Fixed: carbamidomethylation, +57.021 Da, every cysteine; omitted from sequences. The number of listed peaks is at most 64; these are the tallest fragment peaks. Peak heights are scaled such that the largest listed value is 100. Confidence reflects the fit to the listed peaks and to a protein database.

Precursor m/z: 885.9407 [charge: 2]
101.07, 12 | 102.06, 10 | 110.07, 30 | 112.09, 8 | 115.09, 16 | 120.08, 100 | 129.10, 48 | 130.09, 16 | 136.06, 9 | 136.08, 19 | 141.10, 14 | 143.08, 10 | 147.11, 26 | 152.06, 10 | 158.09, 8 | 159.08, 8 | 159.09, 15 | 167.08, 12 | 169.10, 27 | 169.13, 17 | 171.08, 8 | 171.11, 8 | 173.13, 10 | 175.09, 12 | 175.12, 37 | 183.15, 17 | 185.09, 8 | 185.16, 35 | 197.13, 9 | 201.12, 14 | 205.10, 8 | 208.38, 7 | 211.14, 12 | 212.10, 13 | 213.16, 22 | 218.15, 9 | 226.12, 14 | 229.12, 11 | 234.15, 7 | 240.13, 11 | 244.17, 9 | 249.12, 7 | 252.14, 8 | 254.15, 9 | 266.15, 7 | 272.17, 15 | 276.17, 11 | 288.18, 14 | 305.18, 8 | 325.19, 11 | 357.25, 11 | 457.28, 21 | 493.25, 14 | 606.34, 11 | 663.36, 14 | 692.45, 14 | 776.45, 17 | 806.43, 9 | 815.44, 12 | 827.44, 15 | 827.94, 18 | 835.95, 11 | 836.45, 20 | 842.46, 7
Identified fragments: 102.06: imm E, 120.08: imm F, 129.10: y1-H2O+, 130.09: y1-NH3+, 147.11: y1+, 185.16: a2+, 213.16: b2+, 234.15: y2+, 305.18: y3+
First choice: IVFGFTEDESVELASK
Confidence: probable
Formula: C80H123N17O28 | Error: -3.1 ppm | Share of listed intensity explained: 28% | Organism: Neurospora crassa | Residues the ladder does not order: I1-V2, F3-L13

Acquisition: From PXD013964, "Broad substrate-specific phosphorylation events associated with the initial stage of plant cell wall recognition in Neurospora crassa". organism=Neurospora crassa. Digestion of the proteins employed trypsin. The instrument used was Q Exactive.